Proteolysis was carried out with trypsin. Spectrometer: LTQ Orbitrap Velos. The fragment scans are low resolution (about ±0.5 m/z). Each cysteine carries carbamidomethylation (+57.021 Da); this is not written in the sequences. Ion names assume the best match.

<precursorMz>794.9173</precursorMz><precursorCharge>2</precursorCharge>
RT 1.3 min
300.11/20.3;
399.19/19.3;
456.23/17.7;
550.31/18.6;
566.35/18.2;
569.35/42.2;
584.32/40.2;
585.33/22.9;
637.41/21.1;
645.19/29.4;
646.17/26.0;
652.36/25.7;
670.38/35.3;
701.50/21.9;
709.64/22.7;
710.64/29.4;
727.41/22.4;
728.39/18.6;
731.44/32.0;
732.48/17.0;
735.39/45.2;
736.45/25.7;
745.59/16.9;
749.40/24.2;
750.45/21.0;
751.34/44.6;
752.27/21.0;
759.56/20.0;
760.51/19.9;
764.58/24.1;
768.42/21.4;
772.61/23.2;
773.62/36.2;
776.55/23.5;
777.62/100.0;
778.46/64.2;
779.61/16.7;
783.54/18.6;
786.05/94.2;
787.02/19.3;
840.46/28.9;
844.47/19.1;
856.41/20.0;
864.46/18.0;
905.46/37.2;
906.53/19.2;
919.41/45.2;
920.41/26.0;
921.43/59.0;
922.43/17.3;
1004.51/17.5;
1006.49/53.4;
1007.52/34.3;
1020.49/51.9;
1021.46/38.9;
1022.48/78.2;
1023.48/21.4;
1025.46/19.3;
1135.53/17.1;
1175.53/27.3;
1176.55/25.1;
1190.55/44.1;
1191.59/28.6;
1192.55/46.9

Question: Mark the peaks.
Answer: 550.31 [y4] | 1020.49 [y9] | 1190.55 [y11] | 745.59 [y14^2+] | 300.11 [b3] | 399.19 [b4] | 456.23 [b5] | 569.35 [b6] | 786.05 [parent-H2O^2+] | 1021.46 [y9 isotope] | 1191.59 [y11 isotope]

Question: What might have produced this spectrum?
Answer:
* VAEVGINGLDADFLR (confidence 99%)

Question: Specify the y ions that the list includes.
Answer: y4, y9, y11 and y14.

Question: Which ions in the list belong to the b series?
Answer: b3, b4, b5 and b6.

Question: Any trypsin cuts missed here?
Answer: No missed sites.

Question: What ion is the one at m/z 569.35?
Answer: The ion b6 gives the peak at m/z 569.35; it corresponds to the first 6 residues (VAEVGI), charge 1+.